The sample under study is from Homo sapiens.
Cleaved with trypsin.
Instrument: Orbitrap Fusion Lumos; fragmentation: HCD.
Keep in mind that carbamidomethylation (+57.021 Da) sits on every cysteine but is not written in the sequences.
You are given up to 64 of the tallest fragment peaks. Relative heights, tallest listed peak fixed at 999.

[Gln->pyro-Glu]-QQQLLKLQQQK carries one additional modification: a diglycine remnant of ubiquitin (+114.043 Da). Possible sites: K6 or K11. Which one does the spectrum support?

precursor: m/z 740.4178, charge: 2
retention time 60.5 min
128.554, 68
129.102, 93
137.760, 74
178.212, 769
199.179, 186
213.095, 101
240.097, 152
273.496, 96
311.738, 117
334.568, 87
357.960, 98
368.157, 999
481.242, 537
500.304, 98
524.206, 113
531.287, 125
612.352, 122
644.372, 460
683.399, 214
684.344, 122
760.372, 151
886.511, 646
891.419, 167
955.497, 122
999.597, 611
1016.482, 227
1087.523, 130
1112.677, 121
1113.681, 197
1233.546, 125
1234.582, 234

The modification is located at K6, i.e. [Gln->pyro-Glu]-QQQLLK[GG]LQQQK. Take y4 at 531.287 and y5 at 644.372: this evidence fits K6 and not K11.

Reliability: 0.99
Assigned peaks: 531.287 -> y4, 644.372 -> y5, 886.511 -> y6, 999.597 -> y7, 500.304 -> y7 2+, 1112.677 -> y8, 240.097 -> b2, 368.157 -> b3, 481.242 -> b4, 129.102 -> y1-H2O, 612.352 -> y9-NH3 2+